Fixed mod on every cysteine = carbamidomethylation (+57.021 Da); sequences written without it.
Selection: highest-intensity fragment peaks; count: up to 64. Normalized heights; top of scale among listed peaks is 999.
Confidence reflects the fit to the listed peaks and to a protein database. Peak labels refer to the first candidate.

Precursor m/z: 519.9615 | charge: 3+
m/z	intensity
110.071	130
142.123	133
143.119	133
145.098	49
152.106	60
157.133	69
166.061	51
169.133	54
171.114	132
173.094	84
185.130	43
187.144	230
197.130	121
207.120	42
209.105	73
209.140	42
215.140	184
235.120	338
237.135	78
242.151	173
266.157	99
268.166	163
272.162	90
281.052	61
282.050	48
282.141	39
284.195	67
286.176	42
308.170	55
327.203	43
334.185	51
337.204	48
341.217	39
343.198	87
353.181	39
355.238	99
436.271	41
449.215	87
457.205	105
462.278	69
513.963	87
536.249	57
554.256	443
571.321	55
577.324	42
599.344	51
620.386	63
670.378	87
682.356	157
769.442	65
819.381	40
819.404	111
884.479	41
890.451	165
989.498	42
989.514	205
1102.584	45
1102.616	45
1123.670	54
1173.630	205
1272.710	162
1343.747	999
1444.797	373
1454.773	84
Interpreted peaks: y_4 (457.21) | y_5 +P (554.26) | y_6 +K (682.36) | y_7 +H (819.40) | y_8 +A (890.45) | y_9 +V (989.51) | y_10 +I (1102.62) | y_11 +A (1173.63) | y_12 +V (1272.71) | y_13 +A (1343.75) | y_14 +T (1444.80) | b_2 +LT (215.14) | b_3 +A (286.18) | y_5-H2O (536.25) | b_2-H2O (197.13) | b_3-H2O (268.17) | a_2 (187.14) | precursor-H2O(3+) (513.96) | internal AV-CO (143.12) | internal TA-CO (145.10) | internal AI-CO (157.13) | internal AV (171.11) | internal TA (173.09) | internal AI (185.13) | internal PH-CO (207.12) | internal AH (209.11) | internal HV-CO (209.14) | internal PH (235.12) | internal HV (237.14) | internal AVA (242.15) | internal TAV (272.16) | internal VAI (284.20) | internal VAH (308.17) | internal PHV (334.19) | internal AHK (337.20) | internal TAVA (343.20) | internal AVAI (355.24) | internal VAHK (436.27) | internal PHVD (449.22) | internal KPHV (462.28) | Imm-H (110.07)
Assignment: LTAVAIVAHKPHVDS
Confidence: confident, 99%
Modifications: none
Molecular formula: C70H116N20O20
Theoretical neutral mass: 1556.8675 Da
Bonds covered: 11 of 14
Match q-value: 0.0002
Neutral mass: 1556.863 Da
Order not fixed by the main ion series: H12-S15

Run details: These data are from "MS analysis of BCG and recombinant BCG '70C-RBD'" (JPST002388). Recorded for this sample: organism: Mycobacterium bovis BCG; medium: Sauton medium; extract: SDS-PAGE gel band, in-gel trypsin digest. The peptides result from digestion with trypsin. Mass spectrometer: TripleTOF 5600.